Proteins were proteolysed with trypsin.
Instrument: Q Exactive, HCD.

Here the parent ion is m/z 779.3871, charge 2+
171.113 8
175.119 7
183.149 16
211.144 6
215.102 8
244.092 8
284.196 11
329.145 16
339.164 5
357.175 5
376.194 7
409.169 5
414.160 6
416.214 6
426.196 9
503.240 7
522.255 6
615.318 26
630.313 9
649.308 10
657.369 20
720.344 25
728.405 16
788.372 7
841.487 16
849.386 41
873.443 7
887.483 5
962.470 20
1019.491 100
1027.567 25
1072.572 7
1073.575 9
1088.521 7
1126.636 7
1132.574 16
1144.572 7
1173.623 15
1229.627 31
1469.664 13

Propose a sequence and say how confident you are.
VDNPIGLEAC(cam)LSNR (prob. 99%)

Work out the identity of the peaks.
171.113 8 int(IG)
175.119 7 y1
183.149 16 int(PI-CO)
211.144 6 int(PI)
215.102 8 b2
244.092 8 unassigned
284.196 11 int(IGL)
329.145 16 b3
339.164 5 unassigned
357.175 5 unassigned
376.194 7 y3
409.169 5 b4-NH3
414.160 6 unassigned
416.214 6 unassigned
426.196 9 b4
503.240 7 unassigned
522.255 6 b5-NH3
615.318 26 y11(2+)
630.313 9 unassigned
649.308 10 y5
657.369 20 unassigned
720.344 25 y6
728.405 16 unassigned
788.372 7 unassigned
841.487 16 unassigned
849.386 41 y7
873.443 7 unassigned
887.483 5 unassigned
962.470 20 y8
1019.491 100 y9
1027.567 25 unassigned
1072.572 7 unassigned
1073.575 9 unassigned
1088.521 7 unassigned
1126.636 7 unassigned
1132.574 16 y10
1144.572 7 unassigned
1173.623 15 unassigned
1229.627 31 y11
1469.664 13 unassigned